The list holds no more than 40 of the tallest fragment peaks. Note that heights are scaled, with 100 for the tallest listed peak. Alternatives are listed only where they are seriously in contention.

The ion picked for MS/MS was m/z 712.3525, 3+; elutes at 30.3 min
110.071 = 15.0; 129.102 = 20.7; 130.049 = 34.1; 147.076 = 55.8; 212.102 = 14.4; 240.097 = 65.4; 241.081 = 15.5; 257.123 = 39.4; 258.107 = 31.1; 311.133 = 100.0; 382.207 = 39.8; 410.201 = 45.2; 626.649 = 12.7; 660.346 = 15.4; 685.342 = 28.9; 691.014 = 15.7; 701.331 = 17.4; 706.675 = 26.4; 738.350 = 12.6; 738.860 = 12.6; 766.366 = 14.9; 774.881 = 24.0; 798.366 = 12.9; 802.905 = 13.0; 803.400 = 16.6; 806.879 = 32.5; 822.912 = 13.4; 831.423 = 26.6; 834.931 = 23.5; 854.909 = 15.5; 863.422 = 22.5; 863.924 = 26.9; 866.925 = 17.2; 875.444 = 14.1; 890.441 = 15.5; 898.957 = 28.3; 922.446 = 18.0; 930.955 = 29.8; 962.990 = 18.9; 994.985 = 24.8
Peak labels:
mz,ion
147.076,y1 +Q
738.350,y11²⁺
806.879,y12²⁺ +H
863.422,y13²⁺ +L
240.097,b2 +(pyro)-QQ
311.133,b3 +A
410.201,b4 +V
660.346,b6 +LH
802.905,b13²⁺
866.925,b14²⁺ +Q
930.955,b15²⁺ +Q
994.985,b16²⁺ +Q
130.049,y1-NH3
257.123,y2-H2O
258.107,y2-NH3
774.881,y12-CH4SO²⁺
798.366,y12-NH3²⁺
831.423,y13-CH4SO²⁺
854.909,y13-NH3²⁺
922.446,b15-NH3²⁺
212.102,a2
382.207,a4
691.014,p-CH4SO³⁺
706.675,p-NH3³⁺
110.071,imm. H
803.400,b13²⁺ M+1
863.924,y13²⁺ M+1
Putative peptide: (pyro)-QQAVLHM(ox)EQRKQQQQQQ (confidence 99%)
Elemental formula: C87H143N31O30S | Theoretical neutral mass: 2134.0338 Da | Precursor error: +0.9 ppm | Bond coverage: 9 of 16 | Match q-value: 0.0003 | From protein: Nucleobindin-1 (NUCB1, Q02818) | Residues: 390-406 | Protein's organism: Homo sapiens | Order not fixed by the main ion series: Q1-Q2, M7-Q13

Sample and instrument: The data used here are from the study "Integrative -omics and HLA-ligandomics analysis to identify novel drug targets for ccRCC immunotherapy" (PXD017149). Material from Homo sapiens was analysed. Experimental condition: material: tumor tissue; clinical group: clear cell renal cell carcinoma; extract: HLA class II peptides (Tü39 and L243 immunoprecipitation). No protease was used to prepare these peptides. For these measurements the instrument was LTQ Orbitrap and fragmentation was done by HCD.